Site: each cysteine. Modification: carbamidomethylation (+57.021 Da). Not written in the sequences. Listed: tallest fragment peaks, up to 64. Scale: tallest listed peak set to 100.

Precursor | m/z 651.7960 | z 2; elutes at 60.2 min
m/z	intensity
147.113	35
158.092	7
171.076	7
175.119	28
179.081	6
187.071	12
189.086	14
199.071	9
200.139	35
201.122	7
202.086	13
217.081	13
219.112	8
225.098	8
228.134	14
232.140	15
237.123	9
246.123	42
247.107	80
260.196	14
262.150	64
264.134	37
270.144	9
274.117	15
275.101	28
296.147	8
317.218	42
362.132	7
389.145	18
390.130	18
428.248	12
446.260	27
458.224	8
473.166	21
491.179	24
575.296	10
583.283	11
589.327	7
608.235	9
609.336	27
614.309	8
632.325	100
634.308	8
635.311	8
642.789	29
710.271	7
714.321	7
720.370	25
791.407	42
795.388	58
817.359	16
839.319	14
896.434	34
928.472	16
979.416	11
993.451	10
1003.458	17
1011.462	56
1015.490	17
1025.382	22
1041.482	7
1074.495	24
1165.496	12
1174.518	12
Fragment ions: y1+ +K = 147.113, y2+ +L = 260.196, y3+ +G = 317.218, y4+ +E = 446.260, y5+ +E = 575.296, y6+ +G = 632.325, y7+ +Y = 795.388, y8+ +T = 896.434, y9+ +D = 1011.462, y10+ +Y = 1174.518, y4-H2O+ = 428.248, y6-H2O+ = 614.309, y9-H2O+ = 993.451, b2-H2O+ = 274.117, b2-NH3+ = 275.101, b3-H2O+ = 389.145, b3-NH3+ = 390.130, b4-NH3+ = 491.179, b6-H2O+ = 710.271, b7-H2O+ = 839.319, b9-H2O+ = 1025.382, a2+ = 264.134, precursor-H2O++ = 642.789, internal-GE = 187.071, internal-DT-CO = 189.086, internal-DT-H2O = 199.071, internal-DT = 217.081
Possible identities:
- QYDTYGEEGLK (prob. 99%)
Monoisotopic mass: 1301.5776 Da; Matched intensity: 51%; Bonds covered: 10 of 10; Protein: DnaJ homolog subfamily B member 11 (DNAJB11, Q9UBS4); Protein's organism: Homo sapiens

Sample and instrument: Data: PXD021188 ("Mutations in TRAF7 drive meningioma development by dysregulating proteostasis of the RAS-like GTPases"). The specimen is from Homo sapiens. Tryptic digests of meningeal cells; about 3 µg peptides on an Ultimate 3000 RSLCnano with in-house C18 column and 140 min gradient, coupled to a Q Exactive HF; data-dependent top-16 acquisition, positive mode, HCD. Digestion protease: trypsin. Note that the instrument was Q Exactive HF.